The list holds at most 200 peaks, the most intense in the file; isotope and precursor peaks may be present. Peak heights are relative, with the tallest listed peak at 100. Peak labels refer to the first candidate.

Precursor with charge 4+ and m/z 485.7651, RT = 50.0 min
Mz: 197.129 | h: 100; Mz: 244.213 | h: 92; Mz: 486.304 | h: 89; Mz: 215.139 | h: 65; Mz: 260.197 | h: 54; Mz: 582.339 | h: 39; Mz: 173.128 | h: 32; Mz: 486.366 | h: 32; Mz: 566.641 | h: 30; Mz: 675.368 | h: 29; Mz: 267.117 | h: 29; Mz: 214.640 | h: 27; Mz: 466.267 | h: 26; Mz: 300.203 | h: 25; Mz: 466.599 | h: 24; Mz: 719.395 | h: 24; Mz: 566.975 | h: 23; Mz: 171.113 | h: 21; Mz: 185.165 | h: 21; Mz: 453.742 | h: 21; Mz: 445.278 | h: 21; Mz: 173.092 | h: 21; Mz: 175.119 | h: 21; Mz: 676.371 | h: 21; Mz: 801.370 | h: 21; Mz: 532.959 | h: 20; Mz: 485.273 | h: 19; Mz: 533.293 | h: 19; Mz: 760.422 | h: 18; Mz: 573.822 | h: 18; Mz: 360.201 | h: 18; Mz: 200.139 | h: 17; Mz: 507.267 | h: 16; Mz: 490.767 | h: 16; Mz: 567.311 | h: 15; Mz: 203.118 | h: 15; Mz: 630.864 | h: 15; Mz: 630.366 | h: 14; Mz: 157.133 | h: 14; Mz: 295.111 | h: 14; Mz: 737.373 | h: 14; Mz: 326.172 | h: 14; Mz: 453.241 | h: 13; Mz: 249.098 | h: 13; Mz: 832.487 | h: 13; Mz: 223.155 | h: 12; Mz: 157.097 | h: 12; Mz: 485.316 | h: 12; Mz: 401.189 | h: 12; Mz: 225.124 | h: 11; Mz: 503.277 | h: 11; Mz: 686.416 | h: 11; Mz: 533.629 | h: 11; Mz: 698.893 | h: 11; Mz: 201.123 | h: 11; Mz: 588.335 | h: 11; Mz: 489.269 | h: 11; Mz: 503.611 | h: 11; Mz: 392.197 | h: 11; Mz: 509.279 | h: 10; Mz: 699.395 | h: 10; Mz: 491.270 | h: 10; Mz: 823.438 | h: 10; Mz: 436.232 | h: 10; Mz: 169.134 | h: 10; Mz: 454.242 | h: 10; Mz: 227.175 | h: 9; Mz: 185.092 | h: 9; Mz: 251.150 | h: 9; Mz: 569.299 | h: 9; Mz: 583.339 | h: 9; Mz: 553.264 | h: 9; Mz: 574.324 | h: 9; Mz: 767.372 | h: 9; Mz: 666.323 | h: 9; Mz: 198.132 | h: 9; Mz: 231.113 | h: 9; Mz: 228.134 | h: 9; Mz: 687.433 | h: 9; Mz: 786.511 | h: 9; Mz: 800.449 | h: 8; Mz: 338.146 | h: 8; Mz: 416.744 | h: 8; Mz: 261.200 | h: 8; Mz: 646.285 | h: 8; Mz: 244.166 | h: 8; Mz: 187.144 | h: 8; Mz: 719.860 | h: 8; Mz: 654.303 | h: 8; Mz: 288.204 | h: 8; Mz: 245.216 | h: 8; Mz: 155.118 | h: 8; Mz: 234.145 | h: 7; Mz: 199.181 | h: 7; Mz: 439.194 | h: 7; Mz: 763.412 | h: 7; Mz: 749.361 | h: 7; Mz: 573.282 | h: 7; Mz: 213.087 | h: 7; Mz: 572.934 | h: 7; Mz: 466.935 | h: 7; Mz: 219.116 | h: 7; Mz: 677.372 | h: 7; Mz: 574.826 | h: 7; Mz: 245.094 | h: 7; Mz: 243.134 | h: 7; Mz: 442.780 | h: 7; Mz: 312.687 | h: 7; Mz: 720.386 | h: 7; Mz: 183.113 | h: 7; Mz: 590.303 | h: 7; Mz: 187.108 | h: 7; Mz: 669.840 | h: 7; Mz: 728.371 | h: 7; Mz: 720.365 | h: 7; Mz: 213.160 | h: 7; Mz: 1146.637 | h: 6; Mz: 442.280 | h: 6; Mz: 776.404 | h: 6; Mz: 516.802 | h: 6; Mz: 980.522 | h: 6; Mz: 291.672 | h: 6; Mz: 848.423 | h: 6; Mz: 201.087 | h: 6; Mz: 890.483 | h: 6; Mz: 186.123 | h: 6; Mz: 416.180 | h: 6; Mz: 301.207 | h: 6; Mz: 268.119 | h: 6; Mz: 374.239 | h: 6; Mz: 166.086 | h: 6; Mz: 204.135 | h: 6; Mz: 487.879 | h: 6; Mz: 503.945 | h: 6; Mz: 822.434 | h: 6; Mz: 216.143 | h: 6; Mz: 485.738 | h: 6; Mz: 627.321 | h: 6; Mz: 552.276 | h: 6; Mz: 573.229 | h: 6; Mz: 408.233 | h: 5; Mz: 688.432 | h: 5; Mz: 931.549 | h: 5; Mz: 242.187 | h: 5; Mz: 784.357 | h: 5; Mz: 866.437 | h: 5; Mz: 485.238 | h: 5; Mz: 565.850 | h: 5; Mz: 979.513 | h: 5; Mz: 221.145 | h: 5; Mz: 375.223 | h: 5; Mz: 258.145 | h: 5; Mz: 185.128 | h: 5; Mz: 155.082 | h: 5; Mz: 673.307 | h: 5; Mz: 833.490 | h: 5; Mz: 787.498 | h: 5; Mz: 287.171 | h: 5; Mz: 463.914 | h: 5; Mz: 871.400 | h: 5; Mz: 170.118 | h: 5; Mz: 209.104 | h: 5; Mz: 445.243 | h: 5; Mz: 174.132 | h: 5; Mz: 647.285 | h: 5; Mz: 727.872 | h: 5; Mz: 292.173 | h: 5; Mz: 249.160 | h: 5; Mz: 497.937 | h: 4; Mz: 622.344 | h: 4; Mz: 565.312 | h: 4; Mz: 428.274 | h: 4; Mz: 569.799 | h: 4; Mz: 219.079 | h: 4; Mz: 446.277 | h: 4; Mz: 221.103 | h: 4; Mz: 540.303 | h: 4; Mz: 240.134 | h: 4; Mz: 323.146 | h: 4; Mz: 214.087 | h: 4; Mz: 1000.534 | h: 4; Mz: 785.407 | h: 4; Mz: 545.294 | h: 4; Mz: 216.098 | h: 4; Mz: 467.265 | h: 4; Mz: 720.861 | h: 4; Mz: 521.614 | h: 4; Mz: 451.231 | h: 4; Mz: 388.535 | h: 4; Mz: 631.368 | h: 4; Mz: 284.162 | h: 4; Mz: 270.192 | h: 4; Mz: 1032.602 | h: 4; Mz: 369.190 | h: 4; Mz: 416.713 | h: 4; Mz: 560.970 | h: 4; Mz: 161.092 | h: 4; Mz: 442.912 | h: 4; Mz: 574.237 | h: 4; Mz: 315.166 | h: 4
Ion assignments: y2 +IK at 260.197, y3 +N at 374.239, y4 +A at 445.278, y5 +H at 582.339, y5²⁺ at 291.672, y6 +H at 719.395, y6²⁺ at 360.201, y7 +L at 832.487, y7²⁺ at 416.744, y8 +V at 931.549, y9 +T at 1032.602, y9²⁺ at 516.802, y10 +N at 1146.637, y10²⁺ at 573.822, y11²⁺ +I at 630.366, y12²⁺ +H at 698.893, y12³⁺ at 466.267, y13²⁺ +E at 763.412, y13³⁺ at 509.279, y14³⁺ +A at 532.959, y15³⁺ +T at 566.641, b2 +EI at 243.134, y2-H2O at 242.187, y5-NH3 at 565.312, y7-NH3²⁺ at 408.233, b2-H2O at 225.124, b3-H2O at 326.172, a2 at 215.139, int. NTV at 315.166, int. HAN at 323.146, int. AEH at 338.146, int. HANI at 436.232, int. TAEH at 439.194, int. AEHI at 451.231, a2 iso1 at 216.143, y2 iso1 at 261.200, y5²⁺ iso1 at 292.173, y4 iso1 at 446.277, y12³⁺ iso1 at 466.599, y12³⁺ iso2 at 466.935, y12³⁺ iso3 at 467.265, y14³⁺ iso1 at 533.293, y14³⁺ iso2 at 533.629, y15³⁺ iso1 at 566.975, y15³⁺ iso2 at 567.311, y10²⁺ iso1 at 574.324, y10²⁺ iso2 at 574.826, y5 iso1 at 583.339, y11²⁺ iso1 at 630.864, y11²⁺ iso2 at 631.368, y12²⁺ iso1 at 699.395, y7 iso1 at 833.490
Shortlist:
- EITAEHINTVLHHANIK, secure, 99%
Modifications: none | Chemical formula: C85H138N26O26 | Calculated mass: 1939.0276 Da | Precursor error: +1.9 ppm | Explained intensity: 30% | Bond coverage: 14 of 16 | Neutral mass: 1939.031 Da | Order not shown by the fragments: E1-I2, I16-K17
Likely interfering peptide: M[+15.9949]FSVNDIK, charge 2, m/z 485.24; its peaks: b2 at 295.111, y3 at 375.223, y4 at 489.269, y5 at 588.335, y6 at 675.368, y7 at 822.434

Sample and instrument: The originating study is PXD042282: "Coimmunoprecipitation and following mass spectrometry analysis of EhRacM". The origin of the sample is Entamoeba histolytica HM-1:IMSS. Conditions of this sample: strain: HM-1:IMSS; material: trophozoites; genotype: HA-EhRacM overexpression; treatment: DSP crosslinking; medium: BIS medium; extract: anti-HA co-immunoprecipitation eluate. For digestion, trypsin was used. The mass spectrometer was Orbitrap Fusion Lumos.